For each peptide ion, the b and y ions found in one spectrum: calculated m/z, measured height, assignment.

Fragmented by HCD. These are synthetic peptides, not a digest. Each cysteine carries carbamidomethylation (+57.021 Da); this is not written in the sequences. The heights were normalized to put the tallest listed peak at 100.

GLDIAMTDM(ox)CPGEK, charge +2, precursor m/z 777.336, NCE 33
-----
147.113 : 7% <y(1)>
171.113 : 29% <b(2)>
276.155 : 3% <y(2)>
286.140 : 100% <b(3)>
333.177 : 5% <y(3)>
399.224 : 10% <b(4)>
430.230 : 67% <y(4)>
470.261 : 13% <b(5)>
477.189 : 2% <y(8)(2+)>
542.709 : 3% <y(9)(2+)>
578.228 : 2% <y(10)(2+)>
590.260 : 16% <y(5)>
601.301 : 3% <b(6)>
634.770 : 1% <y(11)(2+)>
737.296 : 17% <y(6)>
852.323 : 18% <y(7)>
953.370 : 42% <y(8)>
1084.411 : 46% <y(9)>
1155.448 : 51% <y(10)>
1268.532 : 4% <y(11)>
1383.559 : 3% <y(12)>
-----

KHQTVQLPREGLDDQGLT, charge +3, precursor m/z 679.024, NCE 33
-----
120.066 : 44% <y(1)>
233.150 : 9% <y(2)>
266.161 : 30% <b(2)>
297.672 : 2% <b(5)(2+)>
361.701 : 8% <b(6)(2+)>
394.220 : 11% <b(3)>
418.243 : 10% <b(7)(2+)>
495.267 : 5% <b(4)>
594.336 : 11% <b(5)>
609.341 : 2% <b(10)(2+)>
637.852 : 5% <b(11)(2+)>
694.394 : 13% <b(12)(2+)>
722.394 : 11% <b(6)>
751.907 : 29% <b(13)(2+)>
809.421 : 58% <b(14)(2+)>
835.478 : 9% <b(7)>
885.455 : 5% <y(16)(2+)>
901.961 : 100% <b(16)(2+)>
958.503 : 5% <b(17)(2+)>
-----

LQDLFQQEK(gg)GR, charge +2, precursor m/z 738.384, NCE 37
-----
175.119 : 18% <y(1)>
232.140 : 20% <y(2)>
242.150 : 41% <b(2)>
357.177 : 98% <b(3)>
474.278 : 31% <y(3)>
603.321 : 25% <y(4)>
731.379 : 52% <y(5)>
859.438 : 70% <y(6)>
1006.506 : 100% <y(7)>
1119.591 : 41% <y(8)>
1234.617 : 93% <y(9)>
1362.676 : 7% <y(10)>
-----

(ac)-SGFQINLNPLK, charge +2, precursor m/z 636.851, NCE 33
-----
147.113 : 25% <y(1)>
260.197 : 12% <y(2)>
334.140 : 62% <b(3)>
357.250 : 100% <y(3)>
462.198 : 23% <b(4)>
471.293 : 45% <y(4)>
575.282 : 9% <b(5)>
584.377 : 17% <y(5)>
698.420 : 80% <y(6)>
802.409 : 11% <b(7)>
811.504 : 86% <y(7)>
939.562 : 40% <y(8)>
-----

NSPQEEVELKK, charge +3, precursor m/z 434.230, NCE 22
-----
147.113 : 2% <y(1)>
202.082 : 17% <b(2)>
275.208 : 1% <y(2)>
308.705 : 3% <y(5)(2+)>
388.292 : 2% <y(3)>
437.748 : 2% <y(7)(2+)>
501.777 : 4% <y(8)(2+)>
517.334 : 4% <y(4)>
550.303 : 100% <y(9)(2+)>
593.819 : 14% <y(10)(2+)>
616.403 : 2% <y(5)>
874.488 : 3% <y(7)>
-----

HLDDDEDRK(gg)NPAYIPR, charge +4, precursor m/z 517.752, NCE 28
-----
175.119 : 3% <y(1)>
251.150 : 5% <b(2)>
272.172 : 15% <y(2)>
358.708 : 17% <y(6)(2+)>
366.177 : 2% <b(3)>
385.256 : 14% <y(3)>
451.532 : 8% <b(10)(3+)>
481.204 : 4% <b(4)>
483.883 : 6% <b(11)(3+)>
498.704 : 1% <b(8)(2+)>
507.562 : 32% <b(12)(3+)>
548.319 : 100% <y(4)>
561.917 : 2% <b(13)(3+)>
596.231 : 7% <b(5)>
619.356 : 10% <y(5)>
619.773 : 6% <b(9)(2+)>
644.313 : 2% <y(15)(3+)>
676.795 : 33% <b(10)(2+)>
716.409 : 9% <y(6)>
725.274 : 2% <b(6)>
736.884 : 3% <y(11)(2+)>
760.840 : 5% <b(12)(2+)>
842.372 : 4% <b(13)(2+)>
-----

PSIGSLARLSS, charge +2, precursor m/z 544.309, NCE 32
-----
185.092 : 34% <b(2)>
193.082 : 2% <y(2)>
298.176 : 4% <b(3)>
355.198 : 3% <b(4)>
391.730 : 2% <b(8)(2+)>
448.272 : 2% <b(9)(2+)>
462.267 : 4% <y(4)>
491.788 : 3% <b(10)(2+)>
533.304 : 10% <y(5)>
646.388 : 10% <y(6)>
733.420 : 20% <y(7)>
782.452 : 2% <b(8)>
790.442 : 100% <y(8)>
903.526 : 60% <y(9)>
990.558 : 79% <y(10)>
-----

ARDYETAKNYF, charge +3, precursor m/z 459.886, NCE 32
-----
166.086 : 97% <y(1)>
172.090 : 1% <b(3)(2+)>
228.146 : 10% <b(2)>
318.143 : 3% <b(5)(2+)>
329.150 : 9% <y(2)>
343.172 : 74% <b(3)>
368.667 : 5% <b(6)(2+)>
443.193 : 6% <y(3)>
468.233 : 7% <b(8)(2+)>
506.236 : 100% <b(4)>
525.254 : 45% <b(9)(2+)>
571.287 : 25% <y(4)>
606.786 : 21% <b(10)(2+)>
635.278 : 73% <b(5)>
642.325 : 23% <y(5)>
736.326 : 17% <b(6)>
743.372 : 14% <y(6)>
807.363 : 42% <b(7)>
935.458 : 21% <b(8)>
1049.501 : 2% <b(9)>
-----